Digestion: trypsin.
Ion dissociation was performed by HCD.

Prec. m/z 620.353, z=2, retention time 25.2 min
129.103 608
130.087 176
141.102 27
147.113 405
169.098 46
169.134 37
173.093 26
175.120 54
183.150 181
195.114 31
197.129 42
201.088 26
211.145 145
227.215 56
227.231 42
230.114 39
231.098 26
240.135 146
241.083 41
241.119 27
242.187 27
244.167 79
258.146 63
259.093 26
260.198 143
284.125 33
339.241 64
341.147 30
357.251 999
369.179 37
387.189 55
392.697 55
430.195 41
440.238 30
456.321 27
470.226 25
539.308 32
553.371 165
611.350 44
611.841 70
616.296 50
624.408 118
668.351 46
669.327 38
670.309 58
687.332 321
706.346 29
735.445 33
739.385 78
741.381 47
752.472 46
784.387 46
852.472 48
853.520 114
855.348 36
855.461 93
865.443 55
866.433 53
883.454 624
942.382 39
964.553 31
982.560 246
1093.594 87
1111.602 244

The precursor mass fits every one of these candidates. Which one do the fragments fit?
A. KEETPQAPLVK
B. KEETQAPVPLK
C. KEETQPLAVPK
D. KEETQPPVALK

B, that is, KEETQAPVPLK. Series b and y, matched ions: 11 for A, 18 for B, 11 for C and 11 for D.

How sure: 0.99
Fragment assignments: 147.113 -> y_1 | 260.198 -> y_2 | 357.251 -> y_3 | 456.321 -> y_4 | 553.371 -> y_5 | 624.408 -> y_6 | 752.472 -> y_7 | 853.520 -> y_8 | 982.560 -> y_9 | 1111.602 -> y_10 | 258.146 -> b_2 | 387.189 -> b_3 | 616.296 -> b_5 | 687.332 -> b_6 | 784.387 -> b_7 | 392.697 -> b_7^2 | 883.454 -> b_8 | 1093.594 -> b_10 | 129.103 -> y_1-18 | 130.087 -> y_1-17 | 242.187 -> y_2-18 | 339.241 -> y_3-18 | 735.445 -> y_7-17 | 964.553 -> y_9-18 | 240.135 -> b_2-18 | 241.119 -> b_2-17 | 369.179 -> b_3-18 | 470.226 -> b_4-18 | 669.327 -> b_6-18 | 670.309 -> b_6-17 | 865.443 -> b_8-18 | 866.433 -> b_8-17 | 855.461 -> a_8 | 611.350 -> precursor-18^2 | 611.841 -> precursor-17^2 | 141.102 -> int. AP-28 | 169.098 -> int. AP | 169.134 -> int. PV-28 | 183.150 -> int. PL-28 | 197.129 -> int. PV | 211.145 -> int. PL | 230.114 -> int. TQ | 231.098 -> int. ET | 241.083 -> int. EE-18 | 259.093 -> int. EE | 430.195 -> int. ETQA